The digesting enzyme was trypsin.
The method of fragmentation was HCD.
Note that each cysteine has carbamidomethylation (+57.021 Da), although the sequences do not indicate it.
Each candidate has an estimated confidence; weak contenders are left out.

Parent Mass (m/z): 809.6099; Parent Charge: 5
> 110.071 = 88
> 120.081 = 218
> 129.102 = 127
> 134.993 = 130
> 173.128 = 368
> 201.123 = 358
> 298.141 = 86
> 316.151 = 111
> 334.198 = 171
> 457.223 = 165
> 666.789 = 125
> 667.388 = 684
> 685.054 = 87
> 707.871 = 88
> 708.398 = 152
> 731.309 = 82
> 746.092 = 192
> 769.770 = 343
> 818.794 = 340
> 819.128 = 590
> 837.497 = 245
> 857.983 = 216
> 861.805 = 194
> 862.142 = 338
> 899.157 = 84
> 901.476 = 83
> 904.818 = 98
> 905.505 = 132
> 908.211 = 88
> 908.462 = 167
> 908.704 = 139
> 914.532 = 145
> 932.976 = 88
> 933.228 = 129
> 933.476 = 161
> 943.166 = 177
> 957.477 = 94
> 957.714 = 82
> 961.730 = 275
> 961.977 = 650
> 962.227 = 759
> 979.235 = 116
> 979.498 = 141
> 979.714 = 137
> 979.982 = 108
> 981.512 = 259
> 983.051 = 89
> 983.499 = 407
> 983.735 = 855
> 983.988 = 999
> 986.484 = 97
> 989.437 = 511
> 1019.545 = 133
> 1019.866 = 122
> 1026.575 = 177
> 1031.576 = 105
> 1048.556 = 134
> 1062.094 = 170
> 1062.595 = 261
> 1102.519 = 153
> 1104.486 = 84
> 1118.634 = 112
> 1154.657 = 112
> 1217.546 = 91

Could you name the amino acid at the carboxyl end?
Arginine (R)

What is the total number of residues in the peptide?
37 amino acid residues.

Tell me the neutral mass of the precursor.
4043.013 Da, calculated as (m/z − 1.00728) × 5.

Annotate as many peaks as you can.
y6: 667.388
y6++: 334.198
y8: 837.497
y10: 1031.576
y16++: 857.983
y17++: 914.532
y18++: 983.051
y19++: 1026.575
y20++: 1062.094
y20+++: 708.398
y21++: 1118.634
y21+++: 746.092
y22+++: 769.770
y23+++: 818.794
y24+++: 861.805
y25+++: 904.818
y26+++: 943.166
y27+++: 981.512
b2: 201.123
b3: 316.151
b9: 989.437
b10: 1102.519
b11: 1217.546
b12++: 666.789
b13++: 731.309
b3-H2O: 298.141
a2: 173.128
immonium H: 110.071
immonium F: 120.081
y23+++ isotope: 819.128
y24+++ isotope: 862.142
y20++ isotope: 1062.595

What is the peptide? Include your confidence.
LSDVDRDGMLDDEEFALASHLIEAKLEGHGLPANLPR (0.99)

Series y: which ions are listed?
y6, y8, y10, y16, y17, y18, y19, y20, y21, y22, y23, y24, y25, y26 and y27.

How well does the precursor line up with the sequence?
We calculate m/z 809.6084, so the error is +1.8 ppm.